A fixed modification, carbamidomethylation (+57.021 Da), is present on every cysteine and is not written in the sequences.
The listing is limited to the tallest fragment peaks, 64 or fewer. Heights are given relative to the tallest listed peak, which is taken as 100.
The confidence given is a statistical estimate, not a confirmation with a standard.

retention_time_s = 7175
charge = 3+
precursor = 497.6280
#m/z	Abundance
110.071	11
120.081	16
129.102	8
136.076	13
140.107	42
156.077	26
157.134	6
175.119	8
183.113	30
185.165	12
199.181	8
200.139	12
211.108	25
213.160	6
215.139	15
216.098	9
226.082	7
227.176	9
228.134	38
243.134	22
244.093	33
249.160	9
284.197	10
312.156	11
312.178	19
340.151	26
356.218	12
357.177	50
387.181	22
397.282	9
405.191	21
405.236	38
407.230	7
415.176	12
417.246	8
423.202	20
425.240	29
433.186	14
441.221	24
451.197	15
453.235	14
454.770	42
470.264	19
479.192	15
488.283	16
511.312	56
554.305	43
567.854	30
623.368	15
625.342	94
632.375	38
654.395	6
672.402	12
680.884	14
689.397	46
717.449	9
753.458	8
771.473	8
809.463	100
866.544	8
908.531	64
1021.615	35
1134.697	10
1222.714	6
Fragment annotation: 156.077: y1 +H, 312.178: y2 +R, 441.221: y3 +E, 554.305: y4 +L, 625.342: y5 +A, 809.463: y6 +K(prop), 405.236: y6 2+, 908.531: y7 +V, 454.770: y7 2+, 1021.615: y8 +L, 511.312: y8 2+, 1134.697: y9 +L, 567.854: y9 2+, 632.375: y10 2+ +E, 689.397: y11 2+ +N, 228.134: b2 +LN, 357.177: b3 +E, 470.264: b4 +L, 866.544: b7 +LVK(prop), 623.368: y10-H2O 2+, 680.884: y11-NH3 2+, 211.108: b2-NH3, 340.151: b3-NH3, 453.235: b4-NH3, 200.139: a2, 185.165: int LV-CO, 199.181: int LL-CO, 213.160: int LV, 215.139: int EL-CO, 216.098: int NE-CO, 226.082: int NE-H2O, 227.176: int LL, 243.134: int EL, 244.093: int NE, 284.197: int VK(prop), 356.218: int ELL, 397.282: int LVK(prop), 110.071: imm. H
Assignment: LNELLVK(prop)ALERH
Estimated confidence: 90%
Other contenders: none found
Modifications: propionylation on K7 | Formula: C67H115N19O19 | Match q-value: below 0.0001 | Observed mass: 1489.862 Da | Residues whose order the peaks leave open: none

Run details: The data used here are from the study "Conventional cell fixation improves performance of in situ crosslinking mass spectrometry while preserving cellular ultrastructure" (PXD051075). The study's record names Escherichia coli and Homo sapiens. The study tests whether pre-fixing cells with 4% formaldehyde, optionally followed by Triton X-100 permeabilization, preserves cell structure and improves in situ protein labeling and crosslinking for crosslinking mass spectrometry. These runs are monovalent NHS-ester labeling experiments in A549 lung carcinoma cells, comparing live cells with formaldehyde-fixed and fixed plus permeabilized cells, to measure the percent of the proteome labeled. Conditions of this sample: strain: A549; material: cells; treatment: no fixation; dose: 1 mM labeling reagent; time: 30 min labeling; medium: Ham's F-12K with 10% FBS. Protein cleavage by trypsin. For these measurements the instrument was Orbitrap Eclipse and fragmentation was done by HCD.